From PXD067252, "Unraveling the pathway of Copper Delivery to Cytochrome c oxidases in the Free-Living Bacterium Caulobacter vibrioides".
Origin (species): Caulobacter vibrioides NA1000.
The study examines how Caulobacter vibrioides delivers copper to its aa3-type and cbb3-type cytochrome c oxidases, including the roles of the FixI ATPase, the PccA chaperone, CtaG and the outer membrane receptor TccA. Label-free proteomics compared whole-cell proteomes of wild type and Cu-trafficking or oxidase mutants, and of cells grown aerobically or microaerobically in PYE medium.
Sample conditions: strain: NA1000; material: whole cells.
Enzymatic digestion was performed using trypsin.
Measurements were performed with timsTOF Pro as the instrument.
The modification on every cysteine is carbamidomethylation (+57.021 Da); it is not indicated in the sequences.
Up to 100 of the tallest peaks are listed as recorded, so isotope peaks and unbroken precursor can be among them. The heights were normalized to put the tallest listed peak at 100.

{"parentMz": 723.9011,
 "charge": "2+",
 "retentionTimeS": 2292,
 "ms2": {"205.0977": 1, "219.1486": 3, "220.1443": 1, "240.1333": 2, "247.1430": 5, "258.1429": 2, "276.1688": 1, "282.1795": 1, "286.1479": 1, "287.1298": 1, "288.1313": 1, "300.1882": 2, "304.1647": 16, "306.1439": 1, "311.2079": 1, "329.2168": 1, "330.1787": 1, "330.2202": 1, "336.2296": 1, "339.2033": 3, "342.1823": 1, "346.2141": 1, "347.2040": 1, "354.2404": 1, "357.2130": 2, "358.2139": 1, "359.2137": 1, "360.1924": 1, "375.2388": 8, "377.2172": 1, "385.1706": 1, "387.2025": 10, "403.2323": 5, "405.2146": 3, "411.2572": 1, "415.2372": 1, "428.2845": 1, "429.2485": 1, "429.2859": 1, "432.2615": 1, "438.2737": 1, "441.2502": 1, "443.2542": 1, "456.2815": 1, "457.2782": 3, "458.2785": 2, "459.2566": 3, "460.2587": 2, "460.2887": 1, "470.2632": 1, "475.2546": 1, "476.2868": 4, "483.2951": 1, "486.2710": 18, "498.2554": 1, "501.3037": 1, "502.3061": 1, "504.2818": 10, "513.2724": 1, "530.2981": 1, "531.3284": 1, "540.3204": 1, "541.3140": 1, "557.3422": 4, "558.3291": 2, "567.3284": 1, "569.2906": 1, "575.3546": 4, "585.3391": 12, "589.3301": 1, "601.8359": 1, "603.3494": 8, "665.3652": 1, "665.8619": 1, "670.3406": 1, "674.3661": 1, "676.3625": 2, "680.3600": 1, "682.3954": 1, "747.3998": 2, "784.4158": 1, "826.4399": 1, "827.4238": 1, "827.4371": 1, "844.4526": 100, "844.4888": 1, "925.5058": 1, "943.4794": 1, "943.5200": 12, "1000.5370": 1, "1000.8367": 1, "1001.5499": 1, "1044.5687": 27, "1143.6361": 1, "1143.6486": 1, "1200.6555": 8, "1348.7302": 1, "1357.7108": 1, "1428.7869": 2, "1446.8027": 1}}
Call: VFGVTVPASELATR (high, 99%)
Modified residues: none
Molecular formula: C65H107N17O20
Error: -0.1 ppm
Matched intensity: 81%
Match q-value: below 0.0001
From protein: Trigger factor (tig, B8GX17)
Position in protein: 14-27
Taxon: Caulobacter vibrioides
Stretches of unproven order: T13-R14
Matched peaks: 205.10: int. FG | 219.15: a(2) | 240.13: int. GVT-H2O | 247.14: b(2) | 258.14: int. GVT | 276.17: y(2) | 304.16: b(3) | 330.18: y(3)-NH3 | 347.20: y(3) | 357.21: int. GVTV | 375.24: a(4) | 385.17: int. PASE | 403.23: b(4) | 405.21: int. FGVT | 460.29: y(4) | 476.29: a(5) | 486.27: b(5)-H2O | 498.26: int. PASEL | 504.28: b(5) | 569.29: int. PASELA | 575.35: a(6) | 585.34: b(6)-H2O | 589.33: y(5) | 603.35: b(6) | 665.37: y(13)-H2O(2+) | 665.86: y(13)-H2O(2+)+i | 674.37: y(13)(2+) | 676.36: y(6) | 682.40: b(7)-H2O | 747.40: y(7) | 826.44: y(8)-H2O | 827.42: y(8)-NH3 | 844.45: y(8) | 925.51: y(9)-H2O | 943.52: y(9) | 1044.57: y(10) | 1143.64: y(11) | 1200.66: y(12) | 1446.80: precursor